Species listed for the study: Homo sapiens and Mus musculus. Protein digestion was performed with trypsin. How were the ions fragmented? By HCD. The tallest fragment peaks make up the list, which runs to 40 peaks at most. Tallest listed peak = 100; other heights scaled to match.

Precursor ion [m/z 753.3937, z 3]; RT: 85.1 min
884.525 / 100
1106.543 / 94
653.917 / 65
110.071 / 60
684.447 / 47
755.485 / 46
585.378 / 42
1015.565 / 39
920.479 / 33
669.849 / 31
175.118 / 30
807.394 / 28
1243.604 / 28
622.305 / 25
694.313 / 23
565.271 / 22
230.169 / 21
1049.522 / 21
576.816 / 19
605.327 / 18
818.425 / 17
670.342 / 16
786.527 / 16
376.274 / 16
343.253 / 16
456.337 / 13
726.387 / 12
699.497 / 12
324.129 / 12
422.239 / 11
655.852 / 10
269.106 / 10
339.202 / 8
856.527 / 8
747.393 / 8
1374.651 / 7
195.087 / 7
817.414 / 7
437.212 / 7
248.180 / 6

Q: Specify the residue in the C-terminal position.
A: Arginine, R.

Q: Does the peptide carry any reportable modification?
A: Yes, list a TMT 6/10/11-plex tag on the N-terminus.

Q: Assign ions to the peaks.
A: 175.118 (y1); 565.271 (y4); 694.313 (y5); 807.394 (y6); 920.479 (y7); 1049.522 (y8); 1106.543 (y9); 1243.604 (y10); 622.305 (y10^2+); 1374.651 (y11); 343.253 (b1); 456.337 (b2); 585.378 (b3); 684.447 (b4); 755.485 (b5); 884.525 (b6); 1015.565 (b7); 576.816 (b8^2+); 605.327 (b9^2+); 669.849 (b10^2+); 726.387 (b11^2+); 856.527 (a6); 747.393 (p-18^3+); 195.087 (int HG); 269.106 (int MH); 324.129 (int HGE); 437.212 (int HGEL); 110.071 (imm H); 230.169 (whole tag)

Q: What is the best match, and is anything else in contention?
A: [TMT6plex]-LIEVAEMHGELIEFNER - 0.99

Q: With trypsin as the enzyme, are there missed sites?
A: Missed cleavages: none.

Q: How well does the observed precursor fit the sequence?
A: With a calculated m/z of 753.3945, the error comes to -1.0 ppm.